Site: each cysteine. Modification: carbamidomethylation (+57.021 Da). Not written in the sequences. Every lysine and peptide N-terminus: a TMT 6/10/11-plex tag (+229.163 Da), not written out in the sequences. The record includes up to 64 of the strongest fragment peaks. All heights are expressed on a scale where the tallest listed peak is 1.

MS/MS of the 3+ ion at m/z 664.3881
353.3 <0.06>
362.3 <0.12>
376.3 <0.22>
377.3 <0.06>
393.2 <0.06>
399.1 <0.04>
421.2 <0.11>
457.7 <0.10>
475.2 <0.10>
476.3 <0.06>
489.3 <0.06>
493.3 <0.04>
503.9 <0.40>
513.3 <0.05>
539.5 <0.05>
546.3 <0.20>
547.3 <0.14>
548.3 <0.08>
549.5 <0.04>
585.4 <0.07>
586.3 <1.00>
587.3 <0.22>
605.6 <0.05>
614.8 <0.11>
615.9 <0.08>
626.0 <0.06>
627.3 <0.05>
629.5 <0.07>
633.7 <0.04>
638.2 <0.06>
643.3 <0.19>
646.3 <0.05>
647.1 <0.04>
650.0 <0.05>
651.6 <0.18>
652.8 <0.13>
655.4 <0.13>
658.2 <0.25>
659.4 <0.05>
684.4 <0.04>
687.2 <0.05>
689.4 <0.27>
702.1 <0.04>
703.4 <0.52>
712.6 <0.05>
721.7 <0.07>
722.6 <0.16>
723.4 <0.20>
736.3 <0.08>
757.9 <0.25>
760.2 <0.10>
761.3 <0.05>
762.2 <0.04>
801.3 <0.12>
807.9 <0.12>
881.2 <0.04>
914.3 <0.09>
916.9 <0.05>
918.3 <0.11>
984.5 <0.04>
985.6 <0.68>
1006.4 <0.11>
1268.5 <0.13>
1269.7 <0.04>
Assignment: LGTGENLAPWHPIK (99%)
Mods: only the fixed ones
Monoisotopic mass: 1990.1406 Da
Share of listed intensity explained: 50%
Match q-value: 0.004
Organism: Mus musculus
Precursor neutral mass: 1990.142 Da
Residues whose order the peaks leave open: L1-E5, P9-W10
Labelled peaks: 362.3 y4^2+, 376.3 y1, 377.3 y1 iso1, 457.7 b7^2+, 489.3 y2, 493.3 b8^2+, 503.9 y6^2+, 539.5 y7^2+, 586.3 y3, 587.3 y3 iso1, 687.2 b5, 703.4 b11^2+, 723.4 y4, 801.3 b6, 914.3 b7, 985.6 b8, 1006.4 y6, 1268.5 b10

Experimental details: Taxon: Mus musculus. Digestion protease: trypsin. Acquired with CID fragmentation. Expect fragment mass errors of up to 0.5 m/z.